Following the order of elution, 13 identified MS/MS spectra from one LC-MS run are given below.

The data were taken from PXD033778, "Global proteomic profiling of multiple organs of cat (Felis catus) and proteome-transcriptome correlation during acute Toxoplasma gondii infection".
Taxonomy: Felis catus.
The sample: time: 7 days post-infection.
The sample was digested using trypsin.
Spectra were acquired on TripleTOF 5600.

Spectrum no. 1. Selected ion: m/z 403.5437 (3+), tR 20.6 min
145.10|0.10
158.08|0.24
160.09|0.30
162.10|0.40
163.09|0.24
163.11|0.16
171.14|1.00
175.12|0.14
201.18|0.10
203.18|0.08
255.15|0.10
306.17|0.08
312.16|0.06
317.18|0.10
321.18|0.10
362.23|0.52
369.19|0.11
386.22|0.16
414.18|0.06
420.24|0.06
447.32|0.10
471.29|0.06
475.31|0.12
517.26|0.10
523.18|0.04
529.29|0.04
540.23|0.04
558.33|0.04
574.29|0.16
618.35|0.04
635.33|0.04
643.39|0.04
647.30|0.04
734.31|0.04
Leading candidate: [iTRAQ8plex]-GLC[Carbamidomethyl]GMGGPR, probability 0.99
Theoretical neutral mass: 1207.6109 Da
Backbone bonds with an ion: 6 of 8
Taxon: Felis catus
Explained peaks: y1 = 175.12 | y4 = 386.22 | y5 = 517.26 | y6 = 574.29 | y7 = 734.31 | b1 = 362.23 | b2 = 475.31 | y2-NH3 = 255.15 | y3-NH3 = 312.16 | y4-NH3 = 369.19 | a2 = 447.32

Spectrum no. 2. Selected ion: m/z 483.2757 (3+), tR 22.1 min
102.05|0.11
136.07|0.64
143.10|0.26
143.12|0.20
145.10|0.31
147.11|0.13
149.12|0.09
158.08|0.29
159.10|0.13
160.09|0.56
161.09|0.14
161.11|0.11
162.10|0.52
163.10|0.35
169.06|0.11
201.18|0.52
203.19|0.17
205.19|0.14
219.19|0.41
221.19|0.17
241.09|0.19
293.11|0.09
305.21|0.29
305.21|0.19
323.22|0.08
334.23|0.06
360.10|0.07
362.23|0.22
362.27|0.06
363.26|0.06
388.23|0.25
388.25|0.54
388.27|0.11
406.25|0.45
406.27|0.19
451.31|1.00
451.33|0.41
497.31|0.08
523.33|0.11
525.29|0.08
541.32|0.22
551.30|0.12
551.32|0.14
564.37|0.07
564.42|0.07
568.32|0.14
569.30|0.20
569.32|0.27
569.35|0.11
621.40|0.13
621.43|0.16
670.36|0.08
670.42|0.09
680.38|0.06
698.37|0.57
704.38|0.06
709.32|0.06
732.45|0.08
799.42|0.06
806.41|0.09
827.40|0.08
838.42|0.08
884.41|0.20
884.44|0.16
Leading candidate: [iTRAQ8plex]-TYEEGLK[iTRAQ8plex], probability 0.99
Theoretical neutral mass: 1446.8180 Da
Backbone bonds with an ion: 6 of 6
Taxon: Felis catus
Explained peaks: y1 = 451.31 | y2 = 564.42 | y3 = 621.43 | b1 = 406.27 | b2 = 569.32 | b3 = 698.37 | b4 = 827.40 | b5 = 884.44 | y4-H2O = 732.45 | b2-H2O = 551.32 | a2 = 541.32 | a3 = 670.36 | a4 = 799.42 | imm E = 102.05 | imm Y = 136.07

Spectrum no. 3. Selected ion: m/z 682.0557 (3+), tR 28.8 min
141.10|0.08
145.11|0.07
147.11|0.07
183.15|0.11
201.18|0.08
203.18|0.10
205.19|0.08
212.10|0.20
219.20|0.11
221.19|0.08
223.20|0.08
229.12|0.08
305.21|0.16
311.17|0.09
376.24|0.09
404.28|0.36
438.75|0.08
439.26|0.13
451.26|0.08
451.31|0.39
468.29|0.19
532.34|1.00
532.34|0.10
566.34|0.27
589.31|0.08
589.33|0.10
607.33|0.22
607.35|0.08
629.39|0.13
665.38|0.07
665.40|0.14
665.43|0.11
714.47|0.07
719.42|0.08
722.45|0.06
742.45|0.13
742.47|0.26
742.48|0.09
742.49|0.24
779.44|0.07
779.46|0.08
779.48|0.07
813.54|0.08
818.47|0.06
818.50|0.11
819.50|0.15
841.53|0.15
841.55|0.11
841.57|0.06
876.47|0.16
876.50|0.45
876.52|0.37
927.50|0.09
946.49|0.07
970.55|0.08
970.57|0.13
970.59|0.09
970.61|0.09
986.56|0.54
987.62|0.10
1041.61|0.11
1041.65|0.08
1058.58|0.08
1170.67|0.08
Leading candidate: [iTRAQ8plex]-ASGSPPGSIPAPGPVPPVR, probability 0.90
Theoretical neutral mass: 2043.1420 Da
Backbone bonds with an ion: 5 of 18
Taxon: Felis catus
Explained peaks: y4 = 468.29 | y8 = 818.50 | y10 = 986.56 | y15++ = 719.42 | b1 = 376.24 | b4 = 607.33 | b9 = 1058.58 | y4-NH3 = 451.26 | b4-H2O = 589.33 | b8-H2O = 927.50

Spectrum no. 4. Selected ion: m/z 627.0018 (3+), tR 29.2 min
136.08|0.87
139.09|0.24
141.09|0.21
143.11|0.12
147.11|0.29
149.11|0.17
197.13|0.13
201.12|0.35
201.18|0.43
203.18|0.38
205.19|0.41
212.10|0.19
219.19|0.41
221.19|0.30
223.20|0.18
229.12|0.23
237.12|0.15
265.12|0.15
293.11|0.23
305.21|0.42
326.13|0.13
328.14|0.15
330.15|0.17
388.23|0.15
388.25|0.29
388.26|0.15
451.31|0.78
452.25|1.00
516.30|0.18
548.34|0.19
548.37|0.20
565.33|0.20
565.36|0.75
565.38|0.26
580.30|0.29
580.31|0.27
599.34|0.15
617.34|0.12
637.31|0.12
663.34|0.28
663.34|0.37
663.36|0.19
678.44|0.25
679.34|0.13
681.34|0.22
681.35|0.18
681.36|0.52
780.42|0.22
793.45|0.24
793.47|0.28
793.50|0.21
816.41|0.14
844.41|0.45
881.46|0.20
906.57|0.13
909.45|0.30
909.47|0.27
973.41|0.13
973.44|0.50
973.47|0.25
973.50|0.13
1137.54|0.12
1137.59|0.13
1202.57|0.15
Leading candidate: [iTRAQ8plex]-M[Oxidation]QTYEIDLNK[iTRAQ8plex], probability 0.99
Theoretical neutral mass: 1878.0018 Da
Backbone bonds with an ion: 9 of 9
Taxon: Felis catus
Explained peaks: y1 = 451.31 | y2 = 565.36 | y3 = 678.44 | y4 = 793.47 | y5 = 906.57 | b1 = 452.25 | b2 = 580.31 | b3 = 681.35 | b4 = 844.41 | b5 = 973.47 | y2-NH3 = 548.34 | y4-H2O++ = 388.23 | b3-H2O = 663.34 | b4-CH4SO = 780.42 | imm Y = 136.08 | tag ion = 305.21

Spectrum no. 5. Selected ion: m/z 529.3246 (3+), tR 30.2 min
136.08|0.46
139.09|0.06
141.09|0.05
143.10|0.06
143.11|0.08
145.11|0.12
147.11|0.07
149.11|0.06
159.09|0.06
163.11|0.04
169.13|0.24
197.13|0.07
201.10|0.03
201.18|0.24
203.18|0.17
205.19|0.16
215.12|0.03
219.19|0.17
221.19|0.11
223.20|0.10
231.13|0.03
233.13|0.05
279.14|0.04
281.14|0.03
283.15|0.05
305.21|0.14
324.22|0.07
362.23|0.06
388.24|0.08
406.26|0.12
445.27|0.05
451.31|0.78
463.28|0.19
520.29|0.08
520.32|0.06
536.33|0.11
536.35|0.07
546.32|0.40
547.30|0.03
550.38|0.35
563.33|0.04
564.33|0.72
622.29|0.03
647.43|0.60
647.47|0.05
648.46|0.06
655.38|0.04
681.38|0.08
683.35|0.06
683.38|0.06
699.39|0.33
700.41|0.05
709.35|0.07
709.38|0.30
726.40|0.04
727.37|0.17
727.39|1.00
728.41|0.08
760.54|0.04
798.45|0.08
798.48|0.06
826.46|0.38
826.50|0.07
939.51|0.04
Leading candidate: [iTRAQ8plex]-TGTYVLPVK[iTRAQ8plex], probability 0.99
Theoretical neutral mass: 1584.9701 Da
Backbone bonds with an ion: 8 of 8
Taxon: Felis catus
Explained peaks: y1 = 451.31 | y2 = 550.38 | y3 = 647.43 | y3++ = 324.22 | y4 = 760.54 | b1 = 406.26 | b2 = 463.28 | b3 = 564.33 | b4 = 727.39 | b5 = 826.46 | b2-H2O = 445.27 | b3-H2O = 546.32 | b4-H2O = 709.38 | a3 = 536.33 | a4 = 699.39 | internal-PV-CO = 169.13 | internal-PV = 197.13 | imm Y = 136.08 | tag ion = 305.21

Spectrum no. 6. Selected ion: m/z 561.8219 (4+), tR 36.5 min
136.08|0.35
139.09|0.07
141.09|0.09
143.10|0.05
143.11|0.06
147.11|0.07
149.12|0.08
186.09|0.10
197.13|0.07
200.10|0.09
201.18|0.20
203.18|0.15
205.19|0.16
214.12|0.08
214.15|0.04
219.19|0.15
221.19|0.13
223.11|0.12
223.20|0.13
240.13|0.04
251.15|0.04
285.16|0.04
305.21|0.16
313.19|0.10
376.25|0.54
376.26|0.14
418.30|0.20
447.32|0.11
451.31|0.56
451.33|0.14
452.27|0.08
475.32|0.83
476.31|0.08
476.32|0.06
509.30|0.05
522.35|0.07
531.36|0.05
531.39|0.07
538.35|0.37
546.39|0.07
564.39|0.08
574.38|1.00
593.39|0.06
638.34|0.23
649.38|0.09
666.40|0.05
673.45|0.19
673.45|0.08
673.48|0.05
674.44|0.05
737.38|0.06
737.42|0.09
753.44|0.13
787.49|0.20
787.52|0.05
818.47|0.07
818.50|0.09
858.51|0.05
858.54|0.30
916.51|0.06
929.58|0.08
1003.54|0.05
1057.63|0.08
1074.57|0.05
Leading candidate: [iTRAQ8plex]-AVVVNAAQLASYSQSK[iTRAQ8plex], probability 0.99
Theoretical neutral mass: 2243.2735 Da
Backbone bonds with an ion: 15 of 15
Taxon: Felis catus
Explained peaks: y1 = 451.31 | y2 = 538.35 | y3 = 666.40 | y4 = 753.44 | y5 = 916.51 | y6 = 1003.54 | y7 = 1074.57 | b1 = 376.25 | b2 = 475.32 | b3 = 574.38 | b4 = 673.45 | b5 = 787.49 | b6 = 858.54 | b7 = 929.58 | b8 = 1057.63 | y3-NH3 = 649.38 | a2 = 447.32 | a3 = 546.39 | internal-NA = 186.09 | internal-AQ = 200.10 | internal-VN = 214.12 | internal-VVN = 313.19 | imm Y = 136.08 | tag ion = 305.21

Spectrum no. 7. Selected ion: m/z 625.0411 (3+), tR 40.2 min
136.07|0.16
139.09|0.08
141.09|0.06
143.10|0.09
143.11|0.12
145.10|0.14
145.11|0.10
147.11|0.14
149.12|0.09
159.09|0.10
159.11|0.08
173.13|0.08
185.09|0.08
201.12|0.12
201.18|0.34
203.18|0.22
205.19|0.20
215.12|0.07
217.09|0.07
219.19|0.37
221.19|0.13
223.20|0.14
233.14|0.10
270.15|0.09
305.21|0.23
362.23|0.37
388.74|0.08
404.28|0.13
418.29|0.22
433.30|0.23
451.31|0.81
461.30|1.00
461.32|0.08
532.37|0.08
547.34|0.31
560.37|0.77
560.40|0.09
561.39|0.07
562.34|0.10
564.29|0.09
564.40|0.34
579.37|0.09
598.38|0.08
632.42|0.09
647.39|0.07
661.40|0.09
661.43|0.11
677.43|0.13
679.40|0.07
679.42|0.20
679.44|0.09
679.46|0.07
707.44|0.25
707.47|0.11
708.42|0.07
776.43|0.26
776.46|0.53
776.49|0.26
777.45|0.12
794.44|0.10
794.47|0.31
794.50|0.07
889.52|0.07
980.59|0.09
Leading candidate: [iTRAQ8plex]-GVVFSVTTVDLK[iTRAQ8plex], probability 0.99
Theoretical neutral mass: 1872.1182 Da
Backbone bonds with an ion: 9 of 11
Taxon: Felis catus
Explained peaks: y1 = 451.31 | y2 = 564.40 | y3 = 679.42 | y6 = 980.59 | b1 = 362.23 | b2 = 461.30 | b3 = 560.37 | b4 = 707.44 | b5 = 794.47 | y3-H2O = 661.43 | b5-H2O = 776.46 | a2 = 433.30 | a3 = 532.37 | internal-VT-CO = 173.13 | internal-VT = 201.12 | tag ion = 305.21

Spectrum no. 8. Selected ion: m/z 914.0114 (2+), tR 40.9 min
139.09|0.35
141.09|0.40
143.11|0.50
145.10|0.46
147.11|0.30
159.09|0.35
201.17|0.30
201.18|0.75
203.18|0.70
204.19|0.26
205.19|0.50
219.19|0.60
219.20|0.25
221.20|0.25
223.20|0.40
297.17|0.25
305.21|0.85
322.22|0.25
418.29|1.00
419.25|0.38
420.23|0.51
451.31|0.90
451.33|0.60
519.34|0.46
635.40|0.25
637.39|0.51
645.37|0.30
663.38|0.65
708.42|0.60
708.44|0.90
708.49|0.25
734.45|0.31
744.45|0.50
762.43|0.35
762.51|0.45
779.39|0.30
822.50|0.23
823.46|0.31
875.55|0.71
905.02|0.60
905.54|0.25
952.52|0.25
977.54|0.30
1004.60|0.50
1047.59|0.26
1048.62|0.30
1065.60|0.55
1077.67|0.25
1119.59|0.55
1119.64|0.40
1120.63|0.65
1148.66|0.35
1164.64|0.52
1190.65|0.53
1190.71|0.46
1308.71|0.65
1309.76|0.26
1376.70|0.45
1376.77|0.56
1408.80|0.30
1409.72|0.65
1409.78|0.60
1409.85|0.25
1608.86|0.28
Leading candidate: [iTRAQ8plex]-LTGSVLEDAWK[iTRAQ8plex], probability 0.90
Theoretical neutral mass: 1826.0399 Da
Backbone bonds with an ion: 9 of 10
Taxon: Felis catus
Explained peaks: y1 = 451.31 | y2 = 637.39 | y3 = 708.44 | y4 = 823.46 | y5 = 952.52 | y6 = 1065.60 | y7 = 1164.64 | y9 = 1308.71 | y10 = 1409.78 | b1 = 418.29 | b2 = 519.34 | b6 = 875.55 | b7 = 1004.60 | b8 = 1119.64 | b9 = 1190.65 | y6-H2O = 1047.59 | b5-H2O = 744.45 | precursor-H2O++ = 905.02 | imm W = 159.09 | tag ion = 305.21

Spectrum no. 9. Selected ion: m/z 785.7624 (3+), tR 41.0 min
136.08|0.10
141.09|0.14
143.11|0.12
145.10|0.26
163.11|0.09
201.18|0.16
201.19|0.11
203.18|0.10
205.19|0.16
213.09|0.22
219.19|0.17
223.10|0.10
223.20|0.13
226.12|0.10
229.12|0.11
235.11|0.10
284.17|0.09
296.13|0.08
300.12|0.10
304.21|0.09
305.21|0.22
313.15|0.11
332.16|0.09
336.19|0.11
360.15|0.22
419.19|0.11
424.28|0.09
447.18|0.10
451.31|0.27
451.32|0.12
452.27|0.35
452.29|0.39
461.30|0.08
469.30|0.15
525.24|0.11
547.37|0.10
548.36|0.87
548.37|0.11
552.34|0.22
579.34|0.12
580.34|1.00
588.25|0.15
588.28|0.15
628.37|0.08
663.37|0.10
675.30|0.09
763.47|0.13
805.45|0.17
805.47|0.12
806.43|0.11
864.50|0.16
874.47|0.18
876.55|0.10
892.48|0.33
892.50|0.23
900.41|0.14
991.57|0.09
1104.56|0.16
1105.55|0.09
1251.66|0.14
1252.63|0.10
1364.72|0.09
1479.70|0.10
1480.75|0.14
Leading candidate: [iTRAQ8plex]-FQPQSPDFLDITNPK[iTRAQ8plex], probability 0.99
Theoretical neutral mass: 2354.2732 Da
Backbone bonds with an ion: 11 of 14
Taxon: Felis catus
Explained peaks: y1 = 451.32 | y2 = 548.37 | y4 = 763.47 | y5 = 876.55 | y6 = 991.57 | b1 = 452.29 | b2 = 580.34 | b4 = 805.45 | b5 = 892.48 | b7 = 1104.56 | b8 = 1251.66 | b9 = 1364.72 | b5-H2O = 874.47 | a1 = 424.28 | a2 = 552.34 | internal-PQS = 313.15 | internal-PDF = 360.15

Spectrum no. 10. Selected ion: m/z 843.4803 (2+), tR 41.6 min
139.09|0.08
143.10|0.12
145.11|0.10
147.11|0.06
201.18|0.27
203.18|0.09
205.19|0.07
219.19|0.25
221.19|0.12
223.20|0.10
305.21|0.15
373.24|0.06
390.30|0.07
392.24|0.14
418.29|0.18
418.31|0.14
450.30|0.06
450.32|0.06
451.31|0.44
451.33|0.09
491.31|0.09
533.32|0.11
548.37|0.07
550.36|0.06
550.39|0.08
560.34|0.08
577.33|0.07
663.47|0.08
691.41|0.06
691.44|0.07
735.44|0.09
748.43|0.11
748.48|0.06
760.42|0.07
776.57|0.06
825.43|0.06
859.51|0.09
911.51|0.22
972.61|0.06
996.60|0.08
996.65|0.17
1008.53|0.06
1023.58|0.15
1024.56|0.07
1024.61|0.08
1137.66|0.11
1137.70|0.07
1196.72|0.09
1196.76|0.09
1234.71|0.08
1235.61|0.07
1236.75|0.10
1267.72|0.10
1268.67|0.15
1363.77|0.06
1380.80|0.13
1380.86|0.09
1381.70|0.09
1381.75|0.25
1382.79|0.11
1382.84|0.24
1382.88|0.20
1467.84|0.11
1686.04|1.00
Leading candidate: [iTRAQ8plex]-ISMVEELEK[iTRAQ8plex], probability 0.90
Theoretical neutral mass: 1684.9531 Da
Backbone bonds with an ion: 3 of 8
Taxon: Felis catus
Explained peaks: y1 = 451.31 | y8 = 1268.67 | b4 = 735.44 | a1 = 390.30

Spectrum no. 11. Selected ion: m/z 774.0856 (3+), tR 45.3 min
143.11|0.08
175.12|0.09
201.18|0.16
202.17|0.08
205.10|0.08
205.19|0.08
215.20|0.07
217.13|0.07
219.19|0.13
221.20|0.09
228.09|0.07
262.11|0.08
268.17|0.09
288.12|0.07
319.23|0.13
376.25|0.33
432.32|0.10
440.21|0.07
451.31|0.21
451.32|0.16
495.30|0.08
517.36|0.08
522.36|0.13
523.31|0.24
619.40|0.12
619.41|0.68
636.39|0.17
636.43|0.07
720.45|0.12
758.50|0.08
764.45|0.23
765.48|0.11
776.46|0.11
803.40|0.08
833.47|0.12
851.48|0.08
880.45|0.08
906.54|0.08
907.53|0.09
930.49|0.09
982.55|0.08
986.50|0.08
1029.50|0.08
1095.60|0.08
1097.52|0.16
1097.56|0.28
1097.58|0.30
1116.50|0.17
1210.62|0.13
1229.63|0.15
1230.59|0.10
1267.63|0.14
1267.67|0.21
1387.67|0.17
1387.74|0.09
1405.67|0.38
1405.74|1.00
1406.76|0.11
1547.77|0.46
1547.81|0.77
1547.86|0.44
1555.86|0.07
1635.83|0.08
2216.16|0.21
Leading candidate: [iTRAQ8plex]-AFLQSMDIGFGETPAK[iTRAQ8plex], probability 0.99
Theoretical neutral mass: 2319.2394 Da
Backbone bonds with an ion: 13 of 15
Taxon: Felis catus
Explained peaks: y1 = 451.32 | y2 = 522.36 | y3 = 619.41 | y4 = 720.45 | y6 = 906.54 | b1 = 376.25 | b2 = 523.31 | b3 = 636.39 | b4 = 764.45 | b5 = 851.48 | b6 = 982.55 | b7 = 1097.56 | b9 = 1267.67 | b5-H2O = 833.47

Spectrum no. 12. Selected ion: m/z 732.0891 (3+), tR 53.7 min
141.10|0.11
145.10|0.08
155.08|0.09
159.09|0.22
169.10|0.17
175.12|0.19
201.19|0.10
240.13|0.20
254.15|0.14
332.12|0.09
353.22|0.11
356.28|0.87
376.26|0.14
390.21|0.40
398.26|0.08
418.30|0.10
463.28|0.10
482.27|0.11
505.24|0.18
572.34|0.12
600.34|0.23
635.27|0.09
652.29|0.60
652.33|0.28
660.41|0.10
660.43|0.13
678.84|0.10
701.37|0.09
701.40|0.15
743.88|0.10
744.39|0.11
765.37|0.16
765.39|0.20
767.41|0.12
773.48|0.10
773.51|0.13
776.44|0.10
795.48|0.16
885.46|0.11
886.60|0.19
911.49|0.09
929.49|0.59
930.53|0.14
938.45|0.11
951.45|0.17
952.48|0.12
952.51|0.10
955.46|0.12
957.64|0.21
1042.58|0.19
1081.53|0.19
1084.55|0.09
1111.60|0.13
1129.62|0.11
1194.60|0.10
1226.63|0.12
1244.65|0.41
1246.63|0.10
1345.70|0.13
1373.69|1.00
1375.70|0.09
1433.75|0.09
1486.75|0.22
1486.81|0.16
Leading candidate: [iTRAQ8plex]-ILELLAPGVVDSMTK[iTRAQ8plex], probability 0.90
Theoretical neutral mass: 2193.2904 Da
Backbone bonds with an ion: 4 of 14
Taxon: Felis catus
Explained peaks: b1 = 418.30 | b3 = 660.43 | b5 = 886.60 | b6 = 957.64

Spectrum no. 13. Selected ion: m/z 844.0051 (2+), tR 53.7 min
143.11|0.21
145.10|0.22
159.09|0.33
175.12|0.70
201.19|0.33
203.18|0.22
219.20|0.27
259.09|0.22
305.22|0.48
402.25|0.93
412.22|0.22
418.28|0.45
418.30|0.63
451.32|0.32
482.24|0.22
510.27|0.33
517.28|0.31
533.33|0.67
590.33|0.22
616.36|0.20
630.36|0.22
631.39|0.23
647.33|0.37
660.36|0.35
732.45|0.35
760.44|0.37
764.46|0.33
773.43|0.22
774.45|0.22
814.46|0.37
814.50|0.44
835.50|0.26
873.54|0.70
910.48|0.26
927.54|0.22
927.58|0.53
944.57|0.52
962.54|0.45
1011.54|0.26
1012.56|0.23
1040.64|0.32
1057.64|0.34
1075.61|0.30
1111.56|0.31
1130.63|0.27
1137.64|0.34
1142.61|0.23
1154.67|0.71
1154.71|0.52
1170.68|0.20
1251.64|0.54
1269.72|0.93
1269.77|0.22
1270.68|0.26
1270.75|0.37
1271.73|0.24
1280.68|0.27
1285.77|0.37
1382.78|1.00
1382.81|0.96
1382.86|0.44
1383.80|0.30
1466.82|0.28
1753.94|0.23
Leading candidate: [iTRAQ8plex]-LDNLIAILDINR, probability 0.99
Theoretical neutral mass: 1685.9983 Da
Backbone bonds with an ion: 10 of 11
Taxon: Felis catus
Explained peaks: y1 = 175.12 | y3 = 402.25 | y4 = 517.28 | y5 = 630.36 | y7 = 814.46 | y9 = 1040.64 | y10 = 1154.67 | y11 = 1269.72 | b1 = 418.30 | b2 = 533.33 | b4 = 760.44 | b5 = 873.54 | b6 = 944.57 | b7 = 1057.64 | b9 = 1285.77 | y10-NH3 = 1137.64 | b6-NH3 = 927.54 | a4 = 732.45 | precursor-NH3++ = 835.50